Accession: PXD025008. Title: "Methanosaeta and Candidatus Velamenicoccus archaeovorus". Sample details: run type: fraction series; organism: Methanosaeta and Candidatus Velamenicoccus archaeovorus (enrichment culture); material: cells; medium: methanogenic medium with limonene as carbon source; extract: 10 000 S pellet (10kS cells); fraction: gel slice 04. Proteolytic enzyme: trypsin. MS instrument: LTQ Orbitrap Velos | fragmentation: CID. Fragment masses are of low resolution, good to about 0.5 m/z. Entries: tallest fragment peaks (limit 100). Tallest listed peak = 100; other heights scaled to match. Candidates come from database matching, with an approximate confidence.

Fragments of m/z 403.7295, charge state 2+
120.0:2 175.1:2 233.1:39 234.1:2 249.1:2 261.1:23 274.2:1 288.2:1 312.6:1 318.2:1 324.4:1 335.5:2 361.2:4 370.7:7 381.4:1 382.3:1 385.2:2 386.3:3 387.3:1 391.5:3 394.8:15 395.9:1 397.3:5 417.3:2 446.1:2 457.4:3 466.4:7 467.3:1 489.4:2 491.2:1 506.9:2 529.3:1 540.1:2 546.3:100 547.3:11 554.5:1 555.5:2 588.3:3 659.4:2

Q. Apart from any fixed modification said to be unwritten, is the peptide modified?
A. No reportable modification.

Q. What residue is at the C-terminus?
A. Arginine, symbol R.

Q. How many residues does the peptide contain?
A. A total of 7 residues.

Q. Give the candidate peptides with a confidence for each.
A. FIGQSVR [confident]

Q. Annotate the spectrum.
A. {"233.1": "a2", "261.1": "b2", "361.2": "y3", "394.8": "parent-H2O^2", "489.4": "y4", "546.3": "y5", "547.3": "y5 13C", "659.4": "y6"}

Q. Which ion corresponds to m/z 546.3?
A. m/z 546.3, ion y5, the last 5 residues (GQSVR), charge 1+.